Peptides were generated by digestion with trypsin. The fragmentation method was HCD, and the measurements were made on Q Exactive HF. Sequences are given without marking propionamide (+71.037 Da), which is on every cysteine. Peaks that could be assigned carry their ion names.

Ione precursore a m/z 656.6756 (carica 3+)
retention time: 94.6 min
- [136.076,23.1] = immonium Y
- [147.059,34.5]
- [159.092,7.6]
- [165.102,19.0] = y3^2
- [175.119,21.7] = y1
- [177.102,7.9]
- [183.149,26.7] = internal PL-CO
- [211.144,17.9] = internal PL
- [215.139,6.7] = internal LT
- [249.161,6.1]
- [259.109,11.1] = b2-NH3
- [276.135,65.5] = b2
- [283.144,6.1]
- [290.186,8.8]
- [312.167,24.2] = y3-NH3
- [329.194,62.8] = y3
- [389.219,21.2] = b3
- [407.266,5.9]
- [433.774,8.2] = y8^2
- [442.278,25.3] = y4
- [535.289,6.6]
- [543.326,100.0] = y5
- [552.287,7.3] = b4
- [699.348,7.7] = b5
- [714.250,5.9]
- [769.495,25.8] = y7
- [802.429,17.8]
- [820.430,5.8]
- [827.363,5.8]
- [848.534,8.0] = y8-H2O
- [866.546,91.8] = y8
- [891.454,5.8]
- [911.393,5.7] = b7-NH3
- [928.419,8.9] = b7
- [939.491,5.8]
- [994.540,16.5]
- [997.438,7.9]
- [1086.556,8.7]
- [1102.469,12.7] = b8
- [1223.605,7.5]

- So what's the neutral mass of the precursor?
  Subtract 1.00728 from the m/z and multiply the result by 3: 1967.005 Da.

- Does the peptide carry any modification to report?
  No reportable modification.

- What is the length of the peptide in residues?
  It contains 16 residues.

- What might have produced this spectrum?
  FQIYFDNCPLLTIPGR (confidence 0.99)

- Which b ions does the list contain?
  b2, b3, b4, b5, b7 and b8.

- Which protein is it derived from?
  ATP-dependent RNA helicase DHX15 (DHX15, O43143), residues 300 to 315.

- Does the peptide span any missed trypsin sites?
  Zero.

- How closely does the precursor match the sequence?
  Referenced to the computed m/z of 656.6731, the error is +3.8 ppm.